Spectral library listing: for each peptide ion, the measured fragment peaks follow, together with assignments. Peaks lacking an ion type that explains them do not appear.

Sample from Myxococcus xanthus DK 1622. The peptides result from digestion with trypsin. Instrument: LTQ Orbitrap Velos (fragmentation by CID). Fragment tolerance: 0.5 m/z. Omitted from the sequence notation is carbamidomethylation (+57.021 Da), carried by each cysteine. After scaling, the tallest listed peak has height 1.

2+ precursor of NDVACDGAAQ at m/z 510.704
m/z=346.2; intensity=0.27; label=y4+
m/z=400.1; intensity=0.21; label=b4+
m/z=443.3; intensity=0.53; label=y5-H2O+
m/z=461.2; intensity=0.49; label=y5+
m/z=501.7; intensity=1.00; label=prec-H2O++
m/z=621.2; intensity=0.23; label=y6+
m/z=785.4; intensity=0.57; label=b8-H2O+
m/z=803.4; intensity=0.23; label=b8+
Reliability: high

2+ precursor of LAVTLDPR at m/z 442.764
m/z=157.2; intensity=0.12; label=a2+
m/z=185.1; intensity=0.33; label=b2+
m/z=284.3; intensity=0.18; label=b3+
m/z=350.9; intensity=0.13; label=y6++
m/z=367.3; intensity=0.06; label=b4-H2O+
m/z=385.2; intensity=0.30; label=b4+
m/z=434.0; intensity=0.36; label=prec-H2O++
m/z=500.2; intensity=0.72; label=y4+
m/z=501.3; intensity=0.08; label=y4+ isotope
m/z=595.4; intensity=0.04; label=b6-H2O+
m/z=601.3; intensity=0.69; label=y5+
m/z=602.4; intensity=0.10; label=y5+ isotope
m/z=700.4; intensity=1.00; label=y6+
m/z=701.4; intensity=0.26; label=y6+ isotope
m/z=771.4; intensity=0.12; label=y7+
Reliability: fairly high